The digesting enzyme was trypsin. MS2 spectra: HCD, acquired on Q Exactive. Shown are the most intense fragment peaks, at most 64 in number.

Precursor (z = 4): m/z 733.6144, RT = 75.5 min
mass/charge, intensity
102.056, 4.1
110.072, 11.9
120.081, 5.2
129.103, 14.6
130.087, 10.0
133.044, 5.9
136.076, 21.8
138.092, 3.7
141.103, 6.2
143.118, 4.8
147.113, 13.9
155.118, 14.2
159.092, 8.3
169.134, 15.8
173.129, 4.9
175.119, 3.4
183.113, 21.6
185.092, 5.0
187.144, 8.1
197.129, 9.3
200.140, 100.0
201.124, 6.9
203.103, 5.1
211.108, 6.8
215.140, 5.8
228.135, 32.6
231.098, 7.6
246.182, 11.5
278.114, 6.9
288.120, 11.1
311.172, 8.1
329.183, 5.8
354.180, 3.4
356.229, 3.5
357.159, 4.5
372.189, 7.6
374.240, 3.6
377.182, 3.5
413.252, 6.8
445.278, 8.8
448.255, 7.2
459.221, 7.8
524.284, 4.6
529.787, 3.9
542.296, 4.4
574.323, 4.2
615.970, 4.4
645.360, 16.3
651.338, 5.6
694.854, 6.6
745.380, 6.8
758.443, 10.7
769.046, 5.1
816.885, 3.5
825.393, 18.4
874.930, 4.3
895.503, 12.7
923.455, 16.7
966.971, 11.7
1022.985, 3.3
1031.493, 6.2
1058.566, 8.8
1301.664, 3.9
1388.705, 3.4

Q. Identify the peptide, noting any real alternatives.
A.
1. NLTEGLK[GG]ESPVC[Carbamidomethyl]TSGWYHLAEAQVK, probability 0.99

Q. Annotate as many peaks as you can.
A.
- E immonium, 102.056
- H immonium, 110.072
- y1-18, 129.103
- y1-17, 130.087
- C(cam) immonium, 133.044
- Y immonium, 136.076
- y1, 147.113
- W immonium, 159.092
- internal-PV-28, 169.134
- internal-SP, 185.092
- internal-LT-28, 187.144
- internal-PV, 197.129
- a2, 200.140
- internal-TE-28, 203.103
- b2-17, 211.108
- internal-LT, 215.140
- b2, 228.135
- internal-TE, 231.098
- y2, 246.182
- internal-TEG, 288.120
- b3-18, 311.172
- b3, 329.183
- internal-K[GG]E-18, 354.180
- y3-18, 356.229
- internal-PVC[Carbamidomethyl], 357.159
- internal-K[GG]E, 372.189
- y3, 374.240
- internal-GLK[GG], 413.252
- y4, 445.278
- y8^2, 448.255
- internal-K[GG]ES, 459.221
- y9^2, 529.787
- internal-EGLK[GG], 542.296
- y5, 574.323
- y16^3, 615.970
- y6, 645.360
- y11^2, 651.338
- y12^2, 694.854
- y13^2, 745.380
- y7, 758.443
- y14-17^2, 816.885
- y14^2, 825.393
- y15^2, 874.930
- y8, 895.503
- y16^2, 923.455
- y17^2, 966.971
- y18-17^2, 1022.985
- y18^2, 1031.493
- y9, 1058.566
- y11, 1301.664
- y12, 1388.705